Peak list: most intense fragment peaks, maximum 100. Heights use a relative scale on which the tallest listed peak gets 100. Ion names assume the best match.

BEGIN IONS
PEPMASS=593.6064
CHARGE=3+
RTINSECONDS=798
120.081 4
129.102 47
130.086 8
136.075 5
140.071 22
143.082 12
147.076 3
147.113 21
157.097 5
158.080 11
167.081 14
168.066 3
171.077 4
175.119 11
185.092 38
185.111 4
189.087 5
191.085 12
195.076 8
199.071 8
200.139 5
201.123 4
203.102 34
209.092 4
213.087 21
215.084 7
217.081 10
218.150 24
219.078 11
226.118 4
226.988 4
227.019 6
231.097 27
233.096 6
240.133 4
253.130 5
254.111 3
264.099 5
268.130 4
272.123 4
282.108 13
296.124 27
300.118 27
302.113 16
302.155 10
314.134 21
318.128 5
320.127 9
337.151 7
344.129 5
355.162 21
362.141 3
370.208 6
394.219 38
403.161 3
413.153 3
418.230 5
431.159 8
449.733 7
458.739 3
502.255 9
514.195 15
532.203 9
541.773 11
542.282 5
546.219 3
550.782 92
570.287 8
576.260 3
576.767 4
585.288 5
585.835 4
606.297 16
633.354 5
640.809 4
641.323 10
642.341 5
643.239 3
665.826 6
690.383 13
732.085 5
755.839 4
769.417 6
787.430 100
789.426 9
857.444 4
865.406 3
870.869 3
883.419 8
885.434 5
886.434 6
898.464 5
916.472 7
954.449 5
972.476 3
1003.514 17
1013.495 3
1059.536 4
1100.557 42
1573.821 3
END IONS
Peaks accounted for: 147.113 y1 | 218.150 y2 | 418.230 y4 | 633.354 y6 | 690.383 y7 | 787.430 y8 | 394.219 y8^2+ | 916.472 y9 | 458.739 y9^2+ | 1003.514 y10 | 502.255 y10^2+ | 1100.557 y11 | 550.782 y11^2+ | 665.826 y13^2+ | 231.097 b2 | 318.128 b3 | 129.102 y1-H2O | 130.086 y1-NH3 | 200.139 y2-H2O | 201.123 y2-NH3 | 769.417 y8-H2O | 898.464 y9-H2O | 449.733 y9-H2O^2+ | 541.773 y11-H2O^2+ | 606.297 y12-H2O^2+ | 213.087 b2-H2O | 300.118 b3-H2O | 431.159 b4-H2O | 532.203 b5-H2O | 203.102 a2 | 157.097 internal-PS-CO | 167.081 internal-PS-H2O | 171.077 internal-TS-H2O | 185.092 internal-PS | 189.087 internal-TS | 191.085 internal-SM-CO | 199.071 internal-SE-H2O | 215.084 internal-MT-H2O | 217.081 internal-SE | 219.078 internal-SM | 233.096 internal-MT | 254.111 internal-AEA-H2O | 272.123 internal-AEA | 296.124 internal-EPS-H2O | 314.134 internal-EPS | 320.127 internal-TSM | 370.208 internal-PGSK | 570.287 internal-PGSKAE
Rank 1: ETSMTEPSEPGSKAEAK - high, 99%
PTMs: none
Chemical formula: C72H119N19O31S
Mass error: -3.7 ppm
Explained intensity: 71%
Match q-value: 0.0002
Species: Homo sapiens
Observed mass: 1777.797 Da
Stretches of unproven order: E1-T2, T5-E6, S12-K13, A14-E15

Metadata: The sample was taken from Homo sapiens. Digest: trypsin. The mass spectrometer used was Orbitrap Exploris 480, with HCD as the fragmentation method.